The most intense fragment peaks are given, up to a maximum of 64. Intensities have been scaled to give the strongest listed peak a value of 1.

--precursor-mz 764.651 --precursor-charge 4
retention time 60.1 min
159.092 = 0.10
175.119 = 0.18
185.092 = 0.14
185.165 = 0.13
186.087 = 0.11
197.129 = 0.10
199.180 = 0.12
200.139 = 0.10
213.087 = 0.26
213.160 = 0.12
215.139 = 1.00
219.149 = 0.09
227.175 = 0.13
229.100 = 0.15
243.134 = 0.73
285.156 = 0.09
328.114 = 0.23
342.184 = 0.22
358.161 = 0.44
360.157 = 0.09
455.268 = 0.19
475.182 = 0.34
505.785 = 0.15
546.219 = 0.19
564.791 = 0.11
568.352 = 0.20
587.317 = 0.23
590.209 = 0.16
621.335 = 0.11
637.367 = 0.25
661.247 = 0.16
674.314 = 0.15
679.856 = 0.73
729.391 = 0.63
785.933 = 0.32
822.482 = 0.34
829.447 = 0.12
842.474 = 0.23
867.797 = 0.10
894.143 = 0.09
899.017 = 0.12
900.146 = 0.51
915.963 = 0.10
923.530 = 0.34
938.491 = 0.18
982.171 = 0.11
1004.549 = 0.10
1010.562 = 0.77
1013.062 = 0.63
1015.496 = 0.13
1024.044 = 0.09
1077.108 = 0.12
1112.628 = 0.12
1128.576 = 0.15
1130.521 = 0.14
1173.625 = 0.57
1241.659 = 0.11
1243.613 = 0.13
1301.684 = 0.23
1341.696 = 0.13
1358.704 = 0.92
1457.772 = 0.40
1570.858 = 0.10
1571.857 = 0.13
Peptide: LEDPDFDAKPMILLVGQYSTGKTTFIR
Chance of being right: 0.99
Chemical formula: C139H219N33O42S
Calculated mass: 3054.5736 Da
Bond coverage: 19 of 26
Protein: AT21416p (Past1, Q8T8W3)
Location: 53-79
Precursor neutral mass: 3054.575 Da
Order taken from the database: L1-E2, F6-D7, P10-M11, G21-K22, T23-I26
Fragment annotation:
215.139  a2
1358.704  y12
1010.562  y9
679.856  y12 2+
243.134  b2
1013.062  y18 2+
729.391  y13 2+
1173.625  y10
900.146  y24 3+
358.161  b3
1457.772  y13
822.482  y7
923.530  y8
475.182  internal-DPDF
785.933  y14 2+
213.087  internal-DP
637.367  y5
842.474  y15 2+
328.114  internal-DPD
587.317  y10 2+
1301.684  y11
342.184  internal-PMI
568.352  internal-PMILL
455.268  internal-PMIL
546.219  internal-PDFDA
938.491  y25 3+
175.119  y1
229.100  internal-PM
505.785  y9 2+
674.314  internal-PDFDAK
185.092  internal-DP-CO
1571.857  y14 M+1
185.165  internal-LV-CO
227.175  internal-IL
1077.108  y19 2+
199.180  internal-IL-CO
899.017  y16 2+
1112.628  y20 2+
829.447  y22 3+
213.160  internal-LV
186.087  internal-GQ
867.797  y23 3+
1570.858  y14
1004.549  y18-NH3 2+
200.139  internal-AK
360.157  internal-PDF
285.156  internal-VGQ

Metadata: The sample material stems from Drosophila melanogaster. Recorded for this sample: material: ovary; genotype: transgenic Zucchini-TurboID; treatment: bait: Zucchini-TurboID; extract: streptavidin-enriched biotinylated peptides. Peptides were produced with trypsin as the protease. Spectra from Orbitrap Eclipse, fragmentation method HCD.